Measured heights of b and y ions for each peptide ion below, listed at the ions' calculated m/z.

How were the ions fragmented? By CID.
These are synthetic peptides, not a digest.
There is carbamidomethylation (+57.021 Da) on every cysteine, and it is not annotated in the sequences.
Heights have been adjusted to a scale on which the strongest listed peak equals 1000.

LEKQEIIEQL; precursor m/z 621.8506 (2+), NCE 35
243.134, 200 b2
260.160, 180 y2
371.229, 380 b3
389.203, 240 y3
492.274, 80 b8++
499.287, 290 b4
500.787, 130 y8++
502.287, 340 y4
556.303, 690 b9++
565.309, 30 y9++
615.371, 30 y5
628.330, 40 b5
741.414, 650 b6
744.414, 40 y6
854.498, 1000 b7
872.472, 80 y7
983.541, 430 b8
1000.567, 200 y8
1111.599, 30 b9
1129.610, 10 y9

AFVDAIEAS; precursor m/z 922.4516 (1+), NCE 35
433.208, 10 b4
504.245, 80 b5
605.278, 20 y6
617.329, 250 b6
704.346, 70 y7
746.372, 390 b7
817.409, 1000 b8
851.415, 10 y8

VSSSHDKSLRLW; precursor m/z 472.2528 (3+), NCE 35
187.108, 100 b2
205.097, 10 y1
337.703, 20 y5++
371.180, 30 b7++
401.750, 50 y6++
414.696, 30 b8++
459.264, 30 y7++
527.793, 50 y8++
571.309, 50 y9++
587.366, 30 y4
605.831, 120 b11++
613.258, 20 b6
614.825, 930 y10++
658.341, 1000 y11++
674.398, 70 y5
802.493, 20 y6

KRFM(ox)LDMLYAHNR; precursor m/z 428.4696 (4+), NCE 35
175.119, 286 y1
213.614, 643 y3++
216.640, 107 b3++
231.469, 71 b5+++
249.133, 500 y4++
258.473, 143 y6+++
269.811, 71 b6+++
285.203, 36 b2
289.162, 536 y2
290.157, 107 b4++
302.153, 36 y7+++
313.491, 71 b7+++
330.664, 393 y5++
340.496, 71 y8+++
346.699, 71 b5++
351.186, 179 b8+++
378.190, 143 y9+++
387.206, 607 y6++
404.213, 393 b6++
405.540, 143 b9+++
452.727, 1000 y7++
469.733, 286 b7++
474.906, 179 b11+++
476.225, 643 y11+++
497.258, 1000 y4
510.240, 857 y8++
512.920, 286 b12+++
526.275, 857 b8++
528.259, 857 y12+++
566.782, 714 y9++
579.307, 107 b4
607.807, 464 b9++
640.300, 71 y10++
643.325, 179 b10++
660.321, 536 y5
773.405, 71 y6